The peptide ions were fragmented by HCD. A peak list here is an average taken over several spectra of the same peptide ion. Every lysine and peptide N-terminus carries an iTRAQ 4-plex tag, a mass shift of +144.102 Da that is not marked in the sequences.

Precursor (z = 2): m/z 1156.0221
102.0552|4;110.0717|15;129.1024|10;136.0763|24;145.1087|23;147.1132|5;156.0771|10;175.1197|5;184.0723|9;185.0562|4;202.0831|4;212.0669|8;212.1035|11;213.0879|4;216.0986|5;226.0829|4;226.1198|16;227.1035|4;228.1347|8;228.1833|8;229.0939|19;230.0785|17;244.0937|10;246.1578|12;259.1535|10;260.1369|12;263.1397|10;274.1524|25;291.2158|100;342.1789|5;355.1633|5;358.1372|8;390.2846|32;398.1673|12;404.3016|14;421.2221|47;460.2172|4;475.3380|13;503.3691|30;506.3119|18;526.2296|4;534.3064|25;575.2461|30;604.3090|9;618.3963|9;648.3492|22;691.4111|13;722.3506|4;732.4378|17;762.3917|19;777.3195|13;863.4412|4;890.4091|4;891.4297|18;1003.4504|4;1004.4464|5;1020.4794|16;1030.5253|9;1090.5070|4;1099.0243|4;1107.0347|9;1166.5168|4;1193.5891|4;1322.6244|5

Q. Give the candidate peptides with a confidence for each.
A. EFINNEEYNS(ph)DNDIVK
Chance of being right: 0.99
Other candidates: none

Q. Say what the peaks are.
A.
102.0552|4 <immonium E>;110.0717|15 <unassigned>;129.1024|10 <unassigned>;136.0763|24 <immonium Y>;145.1087|23 <cleaved tag>;147.1132|5 <unassigned>;156.0771|10 <unassigned>;175.1197|5 <unassigned>;184.0723|9 <unassigned>;185.0562|4 <unassigned>;202.0831|4 <internal DN-CO>;212.0669|8 <unassigned>;212.1035|11 <unassigned>;213.0879|4 <unassigned>;216.0986|5 <internal NE-CO>;226.0829|4 <internal NE-H2O>;226.1198|16 <unassigned>;227.1035|4 <unassigned>;228.1347|8 <internal IN>;228.1833|8 <unassigned>;229.0939|19 <internal NN>;230.0785|17 <internal DN>;244.0937|10 <internal NE>;246.1578|12 <a1>;259.1535|10 <unassigned>;260.1369|12 <unassigned>;263.1397|10 <unassigned>;274.1524|25 <b1>;291.2158|100 <y1>;342.1789|5 <internal INN>;355.1633|5 <unassigned>;358.1372|8 <internal NNE>;390.2846|32 <y2>;398.1673|12 <unassigned>;404.3016|14 <unassigned>;421.2221|47 <b2>;460.2172|4 <unassigned>;475.3380|13 <unassigned>;503.3691|30 <y3>;506.3119|18 <a3>;526.2296|4 <unassigned>;534.3064|25 <b3>;575.2461|30 <unassigned>;604.3090|9 <unassigned>;618.3963|9 <y4>;648.3492|22 <b4>;691.4111|13 <unassigned>;722.3506|4 <unassigned>;732.4378|17 <y5>;762.3917|19 <b5>;777.3195|13 <unassigned>;863.4412|4 <a6>;890.4091|4 <unassigned>;891.4297|18 <b6>;1003.4504|4 <b7-NH3>;1004.4464|5 <b7-NH3 13C>;1020.4794|16 <b7>;1030.5253|9 <y8-H3PO4>;1090.5070|4 <unassigned>;1099.0243|4 <unassigned>;1107.0347|9 <precursor-H3PO4 2+>;1166.5168|4 <b8-NH3>;1193.5891|4 <y9-H3PO4>;1322.6244|5 <unassigned>

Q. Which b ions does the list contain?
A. b1, b2, b3, b4, b5, b6 and b7.

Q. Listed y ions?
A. y1, y2, y3, y4 and y5.